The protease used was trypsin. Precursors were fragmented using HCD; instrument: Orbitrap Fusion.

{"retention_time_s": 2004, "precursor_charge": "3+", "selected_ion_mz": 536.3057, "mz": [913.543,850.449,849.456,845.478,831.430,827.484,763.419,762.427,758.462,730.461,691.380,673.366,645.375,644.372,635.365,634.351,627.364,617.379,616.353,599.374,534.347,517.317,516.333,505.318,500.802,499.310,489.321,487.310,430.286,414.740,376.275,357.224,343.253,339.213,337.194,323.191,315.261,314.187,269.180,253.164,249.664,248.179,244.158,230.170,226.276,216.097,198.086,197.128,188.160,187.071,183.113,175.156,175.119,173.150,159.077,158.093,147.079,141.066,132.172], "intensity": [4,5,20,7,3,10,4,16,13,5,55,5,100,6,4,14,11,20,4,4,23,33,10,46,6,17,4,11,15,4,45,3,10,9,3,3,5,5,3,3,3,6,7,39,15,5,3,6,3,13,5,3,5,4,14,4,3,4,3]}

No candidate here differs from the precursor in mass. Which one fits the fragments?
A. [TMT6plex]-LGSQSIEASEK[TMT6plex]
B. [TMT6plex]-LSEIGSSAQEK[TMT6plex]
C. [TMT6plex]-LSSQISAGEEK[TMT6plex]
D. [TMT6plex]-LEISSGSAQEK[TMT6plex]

C = [TMT6plex]-LSSQISAGEEK[TMT6plex].

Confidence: 99%
Labelled peaks: internal SA-H2O at 141.066, internal SA at 159.077, internal GE at 187.071, internal SQ-H2O at 198.086, internal SQ at 216.097, tag ion at 230.170, y2-H2O(2+) at 244.158, y2(2+) at 253.164, a1 at 315.261, y4-H2O(2+) at 337.194, b1 at 343.253, y1 at 376.275, b2 at 430.286, y2-H2O at 487.310, a3 at 489.321, b3-H2O at 499.310, y2 at 505.318, b3 at 517.317, y3-H2O at 616.353, a4 at 617.379, b4-H2O at 627.364, y3 at 634.351, b4 at 645.375, y4-H2O at 673.366, y4 at 691.380, a5 at 730.461, b5 at 758.462, y5 at 762.427, b6-H2O at 827.484, y6-H2O at 831.430, y6 at 849.456